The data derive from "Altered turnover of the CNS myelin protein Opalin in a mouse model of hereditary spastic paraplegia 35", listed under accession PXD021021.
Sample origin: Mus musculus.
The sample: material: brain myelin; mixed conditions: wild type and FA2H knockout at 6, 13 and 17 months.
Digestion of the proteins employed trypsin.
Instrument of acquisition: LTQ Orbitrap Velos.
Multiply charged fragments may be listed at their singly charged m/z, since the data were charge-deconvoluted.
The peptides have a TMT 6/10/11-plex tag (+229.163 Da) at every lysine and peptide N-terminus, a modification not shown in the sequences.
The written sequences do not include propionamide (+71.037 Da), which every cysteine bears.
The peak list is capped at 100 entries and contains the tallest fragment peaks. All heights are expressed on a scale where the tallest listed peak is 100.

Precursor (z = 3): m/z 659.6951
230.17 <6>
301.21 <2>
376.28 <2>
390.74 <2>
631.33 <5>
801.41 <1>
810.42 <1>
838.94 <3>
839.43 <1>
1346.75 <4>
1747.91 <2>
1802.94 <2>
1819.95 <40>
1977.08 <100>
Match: AAGSDKFCYEK
Confidence in the match: high
Mods: only the fixed ones
Elemental formula: C80[13C]12H144N17[15N]3O25S
Calculated mass: 1976.0646 Da
Precursor mass error: -0.6 ppm
Bonds covered: 3 of 10
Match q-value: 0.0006
Source protein: Disintegrin and metalloproteinase domain-containing protein 23 (Adam23, Q9R1V7)
Peak labels: 1977.08 p; 230.17 intact tag; 631.33 b5; 1346.75 y6; 838.94 y10++; 301.21 b1; 376.28 y1; 801.41 b10++